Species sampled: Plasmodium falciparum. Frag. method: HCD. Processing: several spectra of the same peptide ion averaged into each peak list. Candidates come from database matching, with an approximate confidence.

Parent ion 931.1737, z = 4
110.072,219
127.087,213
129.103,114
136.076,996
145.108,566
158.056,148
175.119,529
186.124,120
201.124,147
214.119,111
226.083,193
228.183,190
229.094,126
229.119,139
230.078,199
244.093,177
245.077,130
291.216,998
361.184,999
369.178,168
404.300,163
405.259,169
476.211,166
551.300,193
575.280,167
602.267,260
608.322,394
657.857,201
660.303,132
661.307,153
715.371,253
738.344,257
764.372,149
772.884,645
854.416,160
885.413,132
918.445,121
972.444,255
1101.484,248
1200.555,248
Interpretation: [+144.1021]-NNNDK[+144.1021]LNNVDDYQNDDENVVESFYVDGER
Confidence in the match: 99%
Modified residues: an iTRAQ 4-plex tag on the N-terminus and an iTRAQ 4-plex tag on K5
Molecular formula: C150[13C]6H233N43[15N]2O61
Theoretical neutral mass: 3720.6656 Da
Cleavages seen: 17 of 28
Order taken from the database: N1-D4, K5-N7, N14-V19, G27-E28
Annotation: 136.076 Imm-Y, 145.108 intact tag, 175.119 y1, 186.124 NV-CO internal, 201.124 VE-CO internal, 214.119 NV internal, 226.083 EN-H2O internal, 229.094 NN internal, 229.119 VE internal, 230.078 ND internal, 244.093 EN internal, 245.077 DE internal, 361.184 y3, 476.211 y4, 551.300 b7²⁺, 575.280 y5, 602.267 b4, 608.322 b8²⁺, 657.857 b9²⁺, 715.371 b10²⁺, 738.344 y6, 764.372 b11-NH3²⁺, 772.884 b11²⁺, 854.416 b12²⁺, 885.413 y7, 918.445 b13²⁺, 972.444 y8, 1101.484 y9, 1200.555 y10